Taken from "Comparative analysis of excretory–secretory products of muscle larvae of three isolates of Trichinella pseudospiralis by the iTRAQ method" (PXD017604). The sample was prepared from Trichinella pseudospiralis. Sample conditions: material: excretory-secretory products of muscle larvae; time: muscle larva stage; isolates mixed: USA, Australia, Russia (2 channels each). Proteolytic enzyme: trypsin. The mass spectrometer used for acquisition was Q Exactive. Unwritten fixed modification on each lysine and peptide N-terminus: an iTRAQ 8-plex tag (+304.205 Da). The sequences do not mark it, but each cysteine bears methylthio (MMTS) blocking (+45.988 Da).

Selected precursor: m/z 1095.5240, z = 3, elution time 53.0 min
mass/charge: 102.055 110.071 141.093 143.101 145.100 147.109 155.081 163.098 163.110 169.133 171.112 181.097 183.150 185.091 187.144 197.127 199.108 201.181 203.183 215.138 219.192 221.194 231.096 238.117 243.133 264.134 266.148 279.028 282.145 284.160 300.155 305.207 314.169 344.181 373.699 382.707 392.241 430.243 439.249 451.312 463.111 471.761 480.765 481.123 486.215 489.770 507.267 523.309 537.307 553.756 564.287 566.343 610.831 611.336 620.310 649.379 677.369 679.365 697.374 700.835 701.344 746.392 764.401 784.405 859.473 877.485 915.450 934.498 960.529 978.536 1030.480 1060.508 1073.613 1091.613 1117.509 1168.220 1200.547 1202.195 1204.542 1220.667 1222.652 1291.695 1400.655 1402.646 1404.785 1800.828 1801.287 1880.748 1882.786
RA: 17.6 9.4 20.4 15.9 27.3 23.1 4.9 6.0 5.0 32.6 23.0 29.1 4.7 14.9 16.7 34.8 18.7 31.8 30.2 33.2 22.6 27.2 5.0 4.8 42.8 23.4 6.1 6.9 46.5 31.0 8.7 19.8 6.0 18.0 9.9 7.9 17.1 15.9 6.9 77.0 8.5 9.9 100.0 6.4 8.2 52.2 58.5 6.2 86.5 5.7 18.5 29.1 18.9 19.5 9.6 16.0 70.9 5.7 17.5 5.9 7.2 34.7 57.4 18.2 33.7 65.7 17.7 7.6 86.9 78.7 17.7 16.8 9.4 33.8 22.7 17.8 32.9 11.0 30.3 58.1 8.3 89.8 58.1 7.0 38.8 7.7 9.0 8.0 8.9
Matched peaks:
451.312,y1
566.343,y2
697.374,y3
784.405,y4
915.450,y5
1030.480,y6
1117.509,y7
1204.542,y8
392.241,b1
507.267,b2
564.287,b3
677.369,b4
764.401,b5
877.485,b6
978.536,b7
1091.613,b8
1220.667,b9
1291.695,b10
1404.785,b11
679.365,y3-18
746.392,b5-18
859.473,b6-18
960.529,b7-18
1073.613,b8-18
649.379,a4
171.112,GL internal
187.144,LT-28 internal
197.127,LT-18 internal
215.138,LT internal
243.133,LE internal
282.145,P[+15.9949]VS-18 internal
300.155,P[+15.9949]VS internal
314.169,LEA internal
344.181,TLE internal
102.055,immonium E
Peptide matches:
- SDGLSLTLEALP[+15.9949]TTCP[+15.9949]VSSDMSMDK (99%)
PTMs: oxidation on P12 and oxidation on P16 | Precursor mass error: -8.9 ppm | Explained intensity: 56% | Bond coverage: 19 of 24 | Observed mass: 3283.550 Da | Stretches of unproven order: P12-V17